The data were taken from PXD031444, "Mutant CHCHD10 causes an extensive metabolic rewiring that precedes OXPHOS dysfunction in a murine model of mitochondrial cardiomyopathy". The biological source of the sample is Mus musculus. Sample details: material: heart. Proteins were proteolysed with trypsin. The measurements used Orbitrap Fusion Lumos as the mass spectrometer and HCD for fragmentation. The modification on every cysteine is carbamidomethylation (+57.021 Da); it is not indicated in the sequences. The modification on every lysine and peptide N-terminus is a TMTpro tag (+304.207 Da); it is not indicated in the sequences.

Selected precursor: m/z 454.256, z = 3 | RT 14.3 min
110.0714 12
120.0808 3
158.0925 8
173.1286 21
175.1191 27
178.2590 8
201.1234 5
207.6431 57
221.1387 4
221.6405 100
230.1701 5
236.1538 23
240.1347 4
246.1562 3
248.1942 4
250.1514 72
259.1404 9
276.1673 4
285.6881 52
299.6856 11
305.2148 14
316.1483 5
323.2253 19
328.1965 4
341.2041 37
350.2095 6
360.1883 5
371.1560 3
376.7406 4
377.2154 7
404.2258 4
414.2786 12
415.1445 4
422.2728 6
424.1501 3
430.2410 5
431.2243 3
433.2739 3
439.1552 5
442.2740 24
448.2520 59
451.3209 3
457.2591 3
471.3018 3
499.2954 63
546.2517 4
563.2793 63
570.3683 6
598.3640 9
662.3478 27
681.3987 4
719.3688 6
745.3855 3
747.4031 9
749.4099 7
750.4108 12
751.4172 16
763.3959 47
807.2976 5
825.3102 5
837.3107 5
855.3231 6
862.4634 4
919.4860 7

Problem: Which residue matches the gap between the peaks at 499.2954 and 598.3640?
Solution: Taking the difference yields 99.0686, in agreement with valine (V), residue mass 99.0684.

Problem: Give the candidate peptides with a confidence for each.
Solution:
1. HGVTVDATTR: 99%

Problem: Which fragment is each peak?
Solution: 175.12: y1; 276.17: y2; 377.22: y3; 448.25: y4; 563.28: y5; 662.35: y6; 763.40: y7; 862.46: y8; 919.49: y9; 442.27: b1; 221.64: b1(2+); 499.30: b2; 250.15: b2(2+); 598.36: b3; 299.69: b3(2+); 350.21: b4(2+); 457.26: b6(2+); 158.09: y1-NH3; 259.14: y2-NH3; 360.19: y3-NH3; 430.24: y4-H2O; 431.22: y4-NH3; 546.25: y5-NH3; 745.39: y7-H2O; 681.40: b4-H2O; 341.20: b4-H2O(2+); 414.28: a1; 471.30: a2; 570.37: a3; 173.13: int VT-CO; 201.12: int VT; 316.15: int TVD; 110.07: H immonium; 305.21: whole tag

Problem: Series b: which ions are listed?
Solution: b1, b2, b3, b4 and b6.